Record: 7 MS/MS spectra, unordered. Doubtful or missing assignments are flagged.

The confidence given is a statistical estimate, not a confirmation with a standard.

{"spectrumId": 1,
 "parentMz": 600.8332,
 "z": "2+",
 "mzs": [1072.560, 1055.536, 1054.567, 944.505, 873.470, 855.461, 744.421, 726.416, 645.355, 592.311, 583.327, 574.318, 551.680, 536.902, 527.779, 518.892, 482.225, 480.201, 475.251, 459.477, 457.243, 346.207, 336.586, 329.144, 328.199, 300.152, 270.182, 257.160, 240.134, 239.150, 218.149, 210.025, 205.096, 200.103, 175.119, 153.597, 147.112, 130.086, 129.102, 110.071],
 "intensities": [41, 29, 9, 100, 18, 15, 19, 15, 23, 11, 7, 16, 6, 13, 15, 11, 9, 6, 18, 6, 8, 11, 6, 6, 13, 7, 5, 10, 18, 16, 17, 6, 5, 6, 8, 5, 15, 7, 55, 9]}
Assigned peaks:
y1 147.112
y4 475.251
y5 574.318
y8 944.505
y9 1072.560
b2 257.160
b6 726.416
b9^2 527.779
y1-18 129.102
y1-17 130.086
y4-18 457.243
y9-17 1055.536
b2-18 239.150
b2-17 240.134
precursor-17^2 592.311
int AQ 200.103
int AQE 329.144
Rank 1: KQQEIVAQEK
Match confidence: 98%
Precursor neutral mass: 1199.652 Da

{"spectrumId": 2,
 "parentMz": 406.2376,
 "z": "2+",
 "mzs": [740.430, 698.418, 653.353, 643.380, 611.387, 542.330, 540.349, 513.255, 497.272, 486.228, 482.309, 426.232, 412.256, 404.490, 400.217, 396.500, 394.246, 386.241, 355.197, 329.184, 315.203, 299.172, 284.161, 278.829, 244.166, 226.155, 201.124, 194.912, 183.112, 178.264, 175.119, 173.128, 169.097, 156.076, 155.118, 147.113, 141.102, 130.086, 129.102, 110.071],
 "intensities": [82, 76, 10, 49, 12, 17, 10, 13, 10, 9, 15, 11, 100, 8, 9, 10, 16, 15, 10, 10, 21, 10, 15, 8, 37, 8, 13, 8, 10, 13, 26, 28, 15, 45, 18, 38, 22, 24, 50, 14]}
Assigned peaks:
y1 147.113
y2 244.166
y3 315.203
y4 386.241
b3 329.184
b4 426.232
b5 497.272
y1-18 129.102
y1-17 130.086
y2-18 226.155
Rank 1: EKAPAAPK
Match confidence: 90%
Runners-up: EAKPAAPK 5%
The peaks leave doubt about the order of one residue pair.
Precursor neutral mass: 810.461 Da

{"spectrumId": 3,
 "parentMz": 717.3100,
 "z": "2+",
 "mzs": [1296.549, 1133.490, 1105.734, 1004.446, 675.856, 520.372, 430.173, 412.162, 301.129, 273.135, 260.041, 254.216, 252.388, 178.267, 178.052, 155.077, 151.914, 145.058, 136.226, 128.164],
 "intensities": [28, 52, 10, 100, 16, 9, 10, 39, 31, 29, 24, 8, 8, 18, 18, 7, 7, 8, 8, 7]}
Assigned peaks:
y8 1004.446
y9 1133.490
y10 1296.549
b2 301.129
b3 430.173
b3-18 412.162
a2 273.135
Rank 1: HYEAKPDC[+57.0215]EER
Match confidence: 90%
Precursor neutral mass: 1432.605 Da

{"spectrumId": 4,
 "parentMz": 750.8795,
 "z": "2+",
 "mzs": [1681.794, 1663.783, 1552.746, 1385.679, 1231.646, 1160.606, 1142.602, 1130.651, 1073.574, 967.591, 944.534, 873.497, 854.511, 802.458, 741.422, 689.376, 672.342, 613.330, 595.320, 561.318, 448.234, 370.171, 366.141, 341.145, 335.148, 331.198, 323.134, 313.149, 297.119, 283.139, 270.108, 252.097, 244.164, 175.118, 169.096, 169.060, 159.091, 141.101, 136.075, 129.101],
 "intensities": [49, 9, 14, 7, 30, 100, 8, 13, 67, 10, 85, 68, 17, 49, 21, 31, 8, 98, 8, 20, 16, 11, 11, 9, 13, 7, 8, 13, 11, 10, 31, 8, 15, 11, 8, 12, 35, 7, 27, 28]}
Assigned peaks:
y1 175.118
y2 335.148
y3 448.234
y4 561.318
y5 689.376
y6 802.458
y7 873.497
y8 944.534
y9 1073.574
y10 1160.606
y11 1231.646
b3 270.108
b4 341.145
y5-17 672.342
y10-18 1142.602
b3-18 252.097
b4-18 323.134
a4 313.149
int PA-28 141.101
int PA 169.096
Rank 1: DGPASEAALQLLC[+57.0215]R
Match confidence: 99%
Precursor neutral mass: 1499.744 Da

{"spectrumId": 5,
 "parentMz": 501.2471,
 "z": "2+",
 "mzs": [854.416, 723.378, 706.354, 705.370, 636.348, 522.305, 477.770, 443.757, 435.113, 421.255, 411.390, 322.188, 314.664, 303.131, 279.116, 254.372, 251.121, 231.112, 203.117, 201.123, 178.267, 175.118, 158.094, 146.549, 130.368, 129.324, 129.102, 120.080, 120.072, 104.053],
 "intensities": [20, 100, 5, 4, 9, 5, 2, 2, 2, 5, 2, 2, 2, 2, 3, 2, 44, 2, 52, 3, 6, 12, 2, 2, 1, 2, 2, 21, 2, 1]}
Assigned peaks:
y1 175.118
y2 322.188
y3 421.255
y4 522.305
y5 636.348
y6 723.378
y7 854.416
b2 279.116
y1-17 158.094
y6-18 705.370
y6-17 706.354
a2 251.121
int TV 201.123
int SNT 303.131
imm M 104.053
imm F 120.080
Rank 1: FMSNTVFR
Match confidence: 99%
Precursor neutral mass: 1000.480 Da

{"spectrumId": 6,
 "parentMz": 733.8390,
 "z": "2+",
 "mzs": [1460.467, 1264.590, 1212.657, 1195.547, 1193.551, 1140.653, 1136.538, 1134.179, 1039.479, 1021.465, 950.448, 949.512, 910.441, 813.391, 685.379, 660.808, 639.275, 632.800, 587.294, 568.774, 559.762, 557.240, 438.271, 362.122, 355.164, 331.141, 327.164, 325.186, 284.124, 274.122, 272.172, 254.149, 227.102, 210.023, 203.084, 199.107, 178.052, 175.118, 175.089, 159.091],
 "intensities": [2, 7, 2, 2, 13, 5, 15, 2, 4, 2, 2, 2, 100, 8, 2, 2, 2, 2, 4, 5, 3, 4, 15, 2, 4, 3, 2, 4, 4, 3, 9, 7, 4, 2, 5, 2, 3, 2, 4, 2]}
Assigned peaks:
y1 175.118
y2 272.172
y4 587.294
y6 813.391
y7 910.441
y8 1039.479
y9 1136.538
y9^2 568.774
y10 1193.551
y11 1264.590
y11^2 632.800
b2 203.084
b3 274.122
b4 331.141
b6 557.240
y8-18 1021.465
y9-18^2 559.762
a2 175.089
int PE-28 199.107
int PE 227.102
int GPE 284.124
int AGPE 355.164
int PPEWE 639.275
imm W 159.091
Rank 1: MAAGPEPPEWEPR
Match confidence: 99%
Precursor neutral mass: 1465.663 Da

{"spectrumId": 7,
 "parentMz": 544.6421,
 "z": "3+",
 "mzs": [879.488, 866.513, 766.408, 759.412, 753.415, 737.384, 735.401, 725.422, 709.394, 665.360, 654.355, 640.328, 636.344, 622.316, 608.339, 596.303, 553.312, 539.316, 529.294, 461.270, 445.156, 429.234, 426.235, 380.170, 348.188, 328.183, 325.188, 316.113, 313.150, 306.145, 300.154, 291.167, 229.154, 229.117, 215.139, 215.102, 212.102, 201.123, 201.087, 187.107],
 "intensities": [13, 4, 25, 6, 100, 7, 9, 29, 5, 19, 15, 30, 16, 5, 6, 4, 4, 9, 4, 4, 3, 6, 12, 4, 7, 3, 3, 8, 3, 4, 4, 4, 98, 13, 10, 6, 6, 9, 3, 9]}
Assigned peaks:
y6 753.415
y7 866.513
b6 709.394
b7 766.408
b8 879.488
y6-18 735.401
Rank 1: ENLVRPGIDHLGRR
Match confidence: 55%
Precursor neutral mass: 1630.904 Da

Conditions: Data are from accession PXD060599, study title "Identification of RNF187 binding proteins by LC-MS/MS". Sample species: Homo sapiens. The study asks which proteins bind the E3 ubiquitin ligase RNF187 in human spermatogonial stem cells. A human spermatogonial stem cell line was transfected with either a GFP control plasmid or a Flag-RNF187 plasmid. Anti-Flag immunoprecipitates were analysed by in-gel digestion and label-free LC-MS/MS. Peptides were produced with trypsin as the protease. Measurements were performed with Orbitrap Fusion Lumos as the instrument. Processing: isotope clusters collapsed and converted to charge 1; other peaks left as measured.